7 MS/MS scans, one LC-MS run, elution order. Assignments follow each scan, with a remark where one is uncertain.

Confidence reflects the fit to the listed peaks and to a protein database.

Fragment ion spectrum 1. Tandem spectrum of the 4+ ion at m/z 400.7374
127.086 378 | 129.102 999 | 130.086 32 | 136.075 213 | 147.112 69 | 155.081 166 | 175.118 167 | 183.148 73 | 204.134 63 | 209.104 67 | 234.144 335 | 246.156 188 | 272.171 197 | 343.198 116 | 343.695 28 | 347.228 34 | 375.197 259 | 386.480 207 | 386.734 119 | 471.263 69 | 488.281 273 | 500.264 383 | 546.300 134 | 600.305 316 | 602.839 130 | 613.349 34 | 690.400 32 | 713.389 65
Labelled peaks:
129.10 y1-H2O
127.09 a2
234.14 y2
386.48 y14 4+
155.08 b2
546.30 y10 2+
602.84 y11 2+
386.73 y14 4+ 13C
147.11 y1
347.23 y3
130.09 y1-NH3
690.40 y6
Proposed sequence: GPLKLSADKTELISK
How sure: 99%
Elemental formula: C71H126N18O23; Protein's organism: Pseudomonas putida; Precursor neutral mass: 1598.920 Da

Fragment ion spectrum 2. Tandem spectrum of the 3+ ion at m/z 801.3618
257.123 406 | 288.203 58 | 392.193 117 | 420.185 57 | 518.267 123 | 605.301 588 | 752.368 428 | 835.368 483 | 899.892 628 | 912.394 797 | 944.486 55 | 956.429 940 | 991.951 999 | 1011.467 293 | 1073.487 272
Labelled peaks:
991.95 y18 2+
956.43 y17 2+
912.39 y9
899.89 y16 2+
605.30 y7
835.37 y15 2+
752.37 y8
257.12 b3
1011.47 y10
1073.49 y19 2+
518.27 y6
392.19 a4
420.19 b4
Proposed sequence: AANYALENRC[Carbamidomethyl]PMVC[Carbamidomethyl]FSASGGAR
How sure: 90%
Elemental formula: C99H156N32O32S3; Protein's organism: Pseudomonas putida; Precursor neutral mass: 2401.064 Da

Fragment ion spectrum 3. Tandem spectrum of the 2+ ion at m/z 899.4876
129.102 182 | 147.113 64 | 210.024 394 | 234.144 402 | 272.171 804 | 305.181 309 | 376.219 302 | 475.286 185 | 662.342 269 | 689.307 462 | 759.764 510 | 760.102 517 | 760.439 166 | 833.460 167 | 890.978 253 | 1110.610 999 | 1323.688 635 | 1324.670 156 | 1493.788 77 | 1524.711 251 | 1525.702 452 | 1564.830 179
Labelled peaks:
1323.69 b12
234.14 y2
305.18 y3
376.22 y4
662.34 b12 2+
890.98 precursor-NH3 2+
475.29 y5
129.10 y1-H2O
1564.83 b15
1493.79 b14
147.11 y1
Proposed sequence: RVTPAVNLDELDVAASK
How sure: 90%
Elemental formula: C77H132N22O27; Protein's organism: Pseudomonas putida; Precursor neutral mass: 1796.961 Da

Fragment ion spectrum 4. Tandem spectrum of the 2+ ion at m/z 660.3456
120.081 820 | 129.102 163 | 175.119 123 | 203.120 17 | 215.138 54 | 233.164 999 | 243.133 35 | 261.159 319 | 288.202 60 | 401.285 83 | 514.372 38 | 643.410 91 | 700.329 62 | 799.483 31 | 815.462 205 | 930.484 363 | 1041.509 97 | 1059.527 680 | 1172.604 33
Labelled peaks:
233.16 a2
120.08 F immonium
1059.53 y9
930.48 y8
261.16 b2
815.46 y7
175.12 y1
1041.51 y9-H2O
643.41 y5
401.29 y3
288.20 y2
215.14 internal LE-CO
514.37 y4
243.13 internal LE
1172.60 y10
Proposed sequence: FLEDGDEIILR
How sure: 99%
Elemental formula: C59H94N14O20; Protein's organism: Pseudomonas putida; Precursor neutral mass: 1318.677 Da

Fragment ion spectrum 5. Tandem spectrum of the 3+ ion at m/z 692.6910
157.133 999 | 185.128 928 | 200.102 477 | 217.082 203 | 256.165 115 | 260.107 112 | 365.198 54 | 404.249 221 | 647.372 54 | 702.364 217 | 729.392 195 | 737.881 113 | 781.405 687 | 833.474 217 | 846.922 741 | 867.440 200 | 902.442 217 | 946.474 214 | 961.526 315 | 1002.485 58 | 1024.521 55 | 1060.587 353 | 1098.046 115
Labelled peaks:
157.13 a2
185.13 b2
846.92 y16 2+
781.41 y15 2+
200.10 internal AQ
1060.59 y10
961.53 y9
404.25 y4
702.36 y13 2+
833.47 y8
902.44 y17-NH3 2+
946.47 y18 2+
256.17 b3
737.88 y14 2+
260.11 internal QM
647.37 y6
Proposed sequence: ALAQMSADDIVQSVKDSGLK
How sure: 99%
Elemental formula: C87H150N24O32S; Protein's organism: Pseudomonas putida; Precursor neutral mass: 2075.051 Da

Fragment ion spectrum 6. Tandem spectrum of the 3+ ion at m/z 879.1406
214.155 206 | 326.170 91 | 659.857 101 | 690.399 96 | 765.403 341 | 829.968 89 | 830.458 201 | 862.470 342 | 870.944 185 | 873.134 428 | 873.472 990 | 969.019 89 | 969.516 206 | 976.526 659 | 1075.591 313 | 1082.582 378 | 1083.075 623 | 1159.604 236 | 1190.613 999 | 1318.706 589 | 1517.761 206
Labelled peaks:
1190.61 y11
873.47 precursor-NH3 3+
976.53 y9
1083.08 y20 2+ 13C
1318.71 y12
873.13 precursor-H2O 3+
1082.58 y20 2+
862.47 b7
1075.59 y10
830.46 b15 2+
659.86 y12 2+
690.40 y6
326.17 b3-H2O
829.97 y16 2+
969.02 y18 2+
Proposed sequence: ETLKNLYDGVAIKDVNTALVMTAR
How sure: 45%
Also possible: ETLKNLYDGVALKDVNTALVMTAR (confidence 45%)
Leucine and isoleucine cannot be told apart here.
Precursor neutral mass: 2634.400 Da

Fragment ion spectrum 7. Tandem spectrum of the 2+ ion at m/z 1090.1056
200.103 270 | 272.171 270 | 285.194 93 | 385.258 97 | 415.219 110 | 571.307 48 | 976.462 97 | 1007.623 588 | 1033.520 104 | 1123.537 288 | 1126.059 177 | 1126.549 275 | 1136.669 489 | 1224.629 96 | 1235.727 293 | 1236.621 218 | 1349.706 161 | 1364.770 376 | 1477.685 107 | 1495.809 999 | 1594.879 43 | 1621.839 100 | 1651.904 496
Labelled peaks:
1495.81 y13
1007.62 y9
1651.90 y15
1136.67 y10
1364.77 y12
1235.73 y11
272.17 y2
415.22 b4
385.26 y3
1594.88 y14
Proposed sequence: IATELGVMEVEPLEIAVIPR
How sure: 99%
Elemental formula: C98H167N23O30S; Protein's organism: Pseudomonas putida; Precursor neutral mass: 2178.197 Da

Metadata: This sample is of Pseudomonas putida KT2440 origin. Recorded for this sample: strain: PaW85 (KT2440 isogenic); material: whole cells; genotype: rluA deletion; medium: M9 glucose + casamino acids; time: mid-log phase. Digestion was done with trypsin. The instrument was LTQ Orbitrap XL.